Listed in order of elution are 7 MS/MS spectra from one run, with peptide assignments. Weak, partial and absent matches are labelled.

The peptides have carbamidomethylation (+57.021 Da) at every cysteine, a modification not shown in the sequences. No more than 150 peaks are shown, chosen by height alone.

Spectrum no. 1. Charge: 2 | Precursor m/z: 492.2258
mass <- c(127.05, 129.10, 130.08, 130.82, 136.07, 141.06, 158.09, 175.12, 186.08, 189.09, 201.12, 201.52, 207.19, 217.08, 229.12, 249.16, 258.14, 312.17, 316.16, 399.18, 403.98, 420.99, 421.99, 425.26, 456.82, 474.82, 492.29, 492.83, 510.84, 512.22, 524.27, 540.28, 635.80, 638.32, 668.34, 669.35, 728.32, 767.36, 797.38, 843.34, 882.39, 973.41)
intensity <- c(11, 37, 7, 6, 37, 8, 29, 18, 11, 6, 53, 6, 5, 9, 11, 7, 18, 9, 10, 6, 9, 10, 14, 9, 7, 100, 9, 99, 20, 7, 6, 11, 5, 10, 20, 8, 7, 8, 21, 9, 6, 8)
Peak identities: [(175.12, "y(1) +R"), (524.27, "y(4) +FTT"), (638.32, "y(5) +N"), (767.36, "y(6) +E"), (882.39, "y(7) +D"), (217.08, "b(2) +TD"), (158.09, "y(1)-17")]
Leading candidate: TDENFTTR
Probability: 0.85
Other candidates: another sequence or form (confidence 0.15)
Modified residues: none
Protein: Photosystem I assembly protein Ycf4 (ycf4, P56788)

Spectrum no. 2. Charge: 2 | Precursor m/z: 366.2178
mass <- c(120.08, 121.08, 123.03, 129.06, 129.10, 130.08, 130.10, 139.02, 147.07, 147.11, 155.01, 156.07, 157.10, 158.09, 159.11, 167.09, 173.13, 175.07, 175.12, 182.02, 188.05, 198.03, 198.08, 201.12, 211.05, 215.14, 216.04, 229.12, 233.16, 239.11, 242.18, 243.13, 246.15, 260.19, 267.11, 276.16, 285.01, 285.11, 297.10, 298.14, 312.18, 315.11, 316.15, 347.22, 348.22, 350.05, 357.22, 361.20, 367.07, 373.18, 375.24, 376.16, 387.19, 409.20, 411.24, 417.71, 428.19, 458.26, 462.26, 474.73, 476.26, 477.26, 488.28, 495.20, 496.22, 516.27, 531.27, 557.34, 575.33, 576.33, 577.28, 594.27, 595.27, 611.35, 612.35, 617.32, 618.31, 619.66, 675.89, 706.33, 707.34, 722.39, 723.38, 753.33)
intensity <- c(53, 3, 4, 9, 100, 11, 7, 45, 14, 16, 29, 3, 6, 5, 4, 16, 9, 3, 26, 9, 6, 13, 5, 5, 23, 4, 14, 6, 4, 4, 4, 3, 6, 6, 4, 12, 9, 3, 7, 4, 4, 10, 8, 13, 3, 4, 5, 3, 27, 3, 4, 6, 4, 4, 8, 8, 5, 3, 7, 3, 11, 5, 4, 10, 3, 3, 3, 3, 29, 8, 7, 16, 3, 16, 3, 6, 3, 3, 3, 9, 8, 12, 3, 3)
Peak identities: [(147.11, "y(1) +K"), (260.19, "y(2) +L"), (347.22, "y(3) +S"), (476.26, "y(4) +E"), (575.33, "y(5) +V"), (157.10, "b(2) +GV"), (130.08, "y(1)-17"), (242.18, "y(2)-18"), (458.26, "y(4)-18"), (129.10, "a(2)"), (298.14, "internal-VES-18"), (316.15, "internal-VES"), (130.10, "a(2) isotope"), (477.26, "y(4) isotope"), (576.33, "y(5) isotope")]
Leading candidate: GVVESLK
Probability: 0.85
Other candidates: another sequence or form (confidence 0.15)
Modified residues: none

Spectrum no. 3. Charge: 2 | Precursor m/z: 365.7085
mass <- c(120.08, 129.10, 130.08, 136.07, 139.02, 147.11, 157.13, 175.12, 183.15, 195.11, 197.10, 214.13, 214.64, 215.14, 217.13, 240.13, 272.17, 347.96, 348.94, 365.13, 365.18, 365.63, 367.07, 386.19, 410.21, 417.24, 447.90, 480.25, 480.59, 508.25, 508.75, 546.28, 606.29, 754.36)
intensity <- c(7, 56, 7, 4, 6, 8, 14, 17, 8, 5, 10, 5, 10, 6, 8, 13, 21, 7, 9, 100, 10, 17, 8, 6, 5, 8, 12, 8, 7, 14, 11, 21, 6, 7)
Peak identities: none made
Leading candidate: no reliable match

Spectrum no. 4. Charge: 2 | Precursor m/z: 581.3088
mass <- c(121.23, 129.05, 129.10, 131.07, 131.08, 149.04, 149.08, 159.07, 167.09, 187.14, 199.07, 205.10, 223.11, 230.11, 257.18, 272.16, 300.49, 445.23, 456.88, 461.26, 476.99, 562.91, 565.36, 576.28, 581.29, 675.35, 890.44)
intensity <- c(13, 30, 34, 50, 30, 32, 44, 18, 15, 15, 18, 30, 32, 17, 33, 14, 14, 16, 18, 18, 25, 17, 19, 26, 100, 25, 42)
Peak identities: [(461.26, "y(4)"), (675.35, "y(6) +VD"), (159.07, "b(2) +SA"), (272.16, "b(3) +L"), (129.10, "y(1)-18"), (131.08, "a(2)")]
Leading candidate: SALSQVDSQVK
Probability: 0.60
Other candidates: another sequence or form (confidence 0.40)

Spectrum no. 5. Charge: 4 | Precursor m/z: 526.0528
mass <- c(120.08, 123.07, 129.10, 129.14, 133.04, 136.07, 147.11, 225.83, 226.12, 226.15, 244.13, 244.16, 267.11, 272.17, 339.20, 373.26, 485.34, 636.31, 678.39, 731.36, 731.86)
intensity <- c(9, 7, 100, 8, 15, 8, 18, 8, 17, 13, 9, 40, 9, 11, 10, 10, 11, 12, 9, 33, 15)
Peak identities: none made
Leading candidate: unknown

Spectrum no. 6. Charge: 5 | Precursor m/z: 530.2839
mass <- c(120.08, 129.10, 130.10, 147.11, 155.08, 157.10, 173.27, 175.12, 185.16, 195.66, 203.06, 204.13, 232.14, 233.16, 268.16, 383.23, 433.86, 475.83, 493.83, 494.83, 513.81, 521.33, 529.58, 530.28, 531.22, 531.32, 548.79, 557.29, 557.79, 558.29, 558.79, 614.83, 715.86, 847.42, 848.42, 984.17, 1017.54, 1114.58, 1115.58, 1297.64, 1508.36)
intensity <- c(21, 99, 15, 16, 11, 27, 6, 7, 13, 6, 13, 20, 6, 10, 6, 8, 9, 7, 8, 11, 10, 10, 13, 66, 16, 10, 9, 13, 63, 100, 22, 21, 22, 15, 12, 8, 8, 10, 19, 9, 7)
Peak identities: none made
Leading candidate: no reliable match

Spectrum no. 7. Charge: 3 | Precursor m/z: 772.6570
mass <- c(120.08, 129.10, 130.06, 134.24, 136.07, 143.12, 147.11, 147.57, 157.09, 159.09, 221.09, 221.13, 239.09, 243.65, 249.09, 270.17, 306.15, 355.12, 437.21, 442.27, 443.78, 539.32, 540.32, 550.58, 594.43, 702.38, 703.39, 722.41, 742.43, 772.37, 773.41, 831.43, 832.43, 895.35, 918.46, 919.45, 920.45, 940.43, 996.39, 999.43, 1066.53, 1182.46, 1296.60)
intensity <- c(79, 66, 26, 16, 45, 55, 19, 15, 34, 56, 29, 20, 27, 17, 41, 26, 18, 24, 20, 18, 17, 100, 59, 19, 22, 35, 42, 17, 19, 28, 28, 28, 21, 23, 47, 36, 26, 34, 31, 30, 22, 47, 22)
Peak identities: none made
Leading candidate: none found

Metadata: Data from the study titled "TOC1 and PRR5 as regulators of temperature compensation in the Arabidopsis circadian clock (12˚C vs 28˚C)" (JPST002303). Derived from Arabidopsis thaliana. Digested with trypsin. Fragmentation: HCD; instrument: Orbitrap Exploris 480.